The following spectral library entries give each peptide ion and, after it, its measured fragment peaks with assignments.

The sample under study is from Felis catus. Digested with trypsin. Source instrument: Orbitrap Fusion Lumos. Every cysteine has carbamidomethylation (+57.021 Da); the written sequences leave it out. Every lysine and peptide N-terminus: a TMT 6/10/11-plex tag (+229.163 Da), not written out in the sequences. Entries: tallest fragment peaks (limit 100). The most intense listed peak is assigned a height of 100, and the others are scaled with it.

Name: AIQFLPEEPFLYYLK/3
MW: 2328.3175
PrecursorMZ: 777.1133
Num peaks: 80
101.071 4 imm. Q
105.284 3
109.788 3
110.071 6
117.834 3
118.897 3
120.081 38 imm. F
136.075 45 imm. Y
145.424 4
147.311 4
158.091 4
160.022 4
175.119 15
177.102 4
199.108 9 PE-CO internal
217.097 4
217.134 21 PF-CO internal
227.102 21 PE internal
229.569 5
230.170 16 intact tag
245.129 16 PF internal
249.159 8 LY-CO internal
264.857 4
273.211 6 a1
277.154 7 LY internal
301.206 6 b1
345.226 5
352.019 5
356.145 26 PEE internal
358.213 11 FLP internal
376.276 46 y1
414.291 6 b2
444.266 6
472.298 5
473.283 9
484.464 5
489.360 40 y2
506.794 6
517.789 7
542.351 34 b3
572.267 5
586.367 14
588.319 25
652.424 44 y3
657.404 15
661.426 7 a4
673.410 14
686.858 14
689.418 60 b4
701.404 48
713.439 10
729.879 6
743.406 7
758.450 41
774.508 7 a5
780.425 8
802.502 100 b5
815.487 40 y4
836.470 10
864.466 57
871.536 32
877.479 9
879.472 6
905.429 10
921.479 5
923.478 5
928.569 16 y5
977.553 14
987.995 9
990.579 7
1012.584 8
1028.595 11 b7
1034.580 51
1083.622 10
1129.644 7 a8
1148.641 11
1157.641 30 b8
1172.691 15 y7
1295.690 9
1352.729 11
Confidence: 0.99

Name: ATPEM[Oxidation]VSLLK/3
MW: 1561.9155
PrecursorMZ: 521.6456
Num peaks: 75
101.071 3
107.408 4
107.774 4
110.071 20
110.541 5
120.081 31
136.075 20
138.182 6
158.048 6
159.091 11
173.128 9
175.118 9
182.651 6
227.102 7
230.170 44 intact tag
233.163 6
236.159 9
238.006 7
250.158 7
319.252 7
356.197 12
358.229 14
364.124 7
374.138 19 PEM[Oxidation] internal
376.276 100 y1
379.192 19
382.136 10
383.139 11
388.197 29
391.734 9
402.220 16
402.255 51 b2
430.288 9
433.298 22
435.248 7
435.304 6
440.243 13
447.313 33
449.249 7
463.307 13
468.284 8
481.249 8
486.289 13
486.806 8
489.360 99 y2
493.297 8
500.313 8 prec-CH4SO+++
512.295 10
543.371 25
546.380 20
547.384 25
562.339 10
593.400 7
599.372 26
602.444 35 y3
610.376 12
628.351 74 b4
660.467 10
683.389 8
689.476 47 y4
690.439 23
702.454 9
711.390 14 b5-CH4SO
712.455 19
738.431 15
757.376 8 b5-H2O
773.437 20
775.386 55 b5
788.541 10 y5
874.456 9 b6
879.497 7
882.565 13
885.560 7
943.479 11 b7-H2O
1068.360 8
Confidence: 0.99